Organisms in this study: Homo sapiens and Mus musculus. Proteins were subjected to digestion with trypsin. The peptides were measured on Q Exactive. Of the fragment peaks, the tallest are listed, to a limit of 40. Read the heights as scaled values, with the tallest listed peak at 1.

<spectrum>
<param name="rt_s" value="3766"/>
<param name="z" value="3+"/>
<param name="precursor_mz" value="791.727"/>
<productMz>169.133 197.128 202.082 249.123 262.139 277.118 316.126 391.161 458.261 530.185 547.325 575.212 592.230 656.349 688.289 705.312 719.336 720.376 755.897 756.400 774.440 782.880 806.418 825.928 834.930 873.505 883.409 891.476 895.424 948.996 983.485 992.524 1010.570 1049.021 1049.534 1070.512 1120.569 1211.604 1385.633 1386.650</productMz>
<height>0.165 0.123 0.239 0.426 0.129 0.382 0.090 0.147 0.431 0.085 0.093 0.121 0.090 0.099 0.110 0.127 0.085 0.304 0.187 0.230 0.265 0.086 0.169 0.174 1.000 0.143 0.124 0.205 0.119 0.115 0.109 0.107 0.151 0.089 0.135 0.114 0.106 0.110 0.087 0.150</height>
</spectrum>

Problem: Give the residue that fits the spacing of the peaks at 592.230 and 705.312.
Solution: The match is leucine or isoleucine (L/I): gap 113.082, residue mass 113.084.

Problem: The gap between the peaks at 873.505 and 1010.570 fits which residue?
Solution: The gap comes to 137.065. The residue that fits is histidine (H), residue mass 137.059.

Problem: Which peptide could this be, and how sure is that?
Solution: {"FENSNIGTAGASDVHVTSKPVDK": "99%"}

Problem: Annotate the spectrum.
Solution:
- 262.139: y2
- 458.261: y4
- 774.440: y7
- 873.505: y8
- 1010.570: y9
- 656.349: y12²⁺
- 720.376: y14²⁺
- 755.897: y15²⁺
- 806.418: y16²⁺
- 834.930: y17²⁺
- 891.476: y18²⁺
- 1049.021: y21²⁺
- 277.118: b2
- 391.161: b3
- 592.230: b5
- 705.312: b6
- 825.928: y17-H2O²⁺
- 983.485: y20-NH3²⁺
- 575.212: b5-NH3
- 688.289: b6-NH3
- 249.123: a2
- 169.133: int(PV-CO)
- 197.128: int(PV)
- 202.082: int(NS)
- 316.126: int(NSN)
- 756.400: y15²⁺ isotope

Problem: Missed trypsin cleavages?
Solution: Missed cleavages: none.

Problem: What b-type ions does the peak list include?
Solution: b2, b3, b5 and b6.